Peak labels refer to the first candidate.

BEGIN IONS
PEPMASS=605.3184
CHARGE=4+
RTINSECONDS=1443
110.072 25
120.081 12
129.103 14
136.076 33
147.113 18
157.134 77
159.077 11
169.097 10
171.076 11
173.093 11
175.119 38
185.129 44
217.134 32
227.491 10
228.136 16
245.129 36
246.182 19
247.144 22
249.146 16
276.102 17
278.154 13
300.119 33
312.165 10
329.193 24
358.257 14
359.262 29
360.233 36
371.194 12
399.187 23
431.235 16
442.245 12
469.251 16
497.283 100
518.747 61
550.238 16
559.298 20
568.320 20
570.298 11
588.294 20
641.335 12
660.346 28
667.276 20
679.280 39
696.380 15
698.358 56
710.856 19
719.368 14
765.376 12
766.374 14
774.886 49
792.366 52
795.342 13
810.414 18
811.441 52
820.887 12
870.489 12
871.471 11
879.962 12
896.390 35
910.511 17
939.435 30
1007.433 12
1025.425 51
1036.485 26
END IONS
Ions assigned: 175.119 y1+, 329.193 y3+, 497.283 y5+, 249.146 y5++, 660.346 y6+, 870.489 y8+, 469.251 b5+, 568.320 b6+, 696.380 b7+, 810.414 b8+, 710.856 b13++, 774.886 b14++, 879.962 b16++, 312.165 y3-NH3+, 766.374 b14-NH3++, 110.072 imm(H), 136.076 imm(Y)
Matches:
#1 RPAGSVQNPVYHNQPLYPAPGR (highly likely, 90%)
PTMs: none | Molecular formula: C108H164N34O30 | Theoretical neutral mass: 2417.2353 Da | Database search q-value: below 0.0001 | Taxon: Bos taurus | Precursor neutral mass: 2417.244 Da | Order not fixed by the main ion series: R1-S5, P9-N13, P15-L16, P18-A19, P20-G21
Probable co-eluting peptide: ATPFIEC(+57.02)SGAR/2 at m/z 604.79, with 173.093 b2+, 550.238 y5+, 679.280 y6+, 792.366 y7+, 939.435 y8+, 1036.485 y9+

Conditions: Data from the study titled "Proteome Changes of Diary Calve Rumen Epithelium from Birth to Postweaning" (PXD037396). Biological source: Bos taurus. Conditions of this sample: strain: Holstein; material: rumen epithelium. Enzyme: trypsin. Data were collected with HCD fragmentation on Q Exactive HF.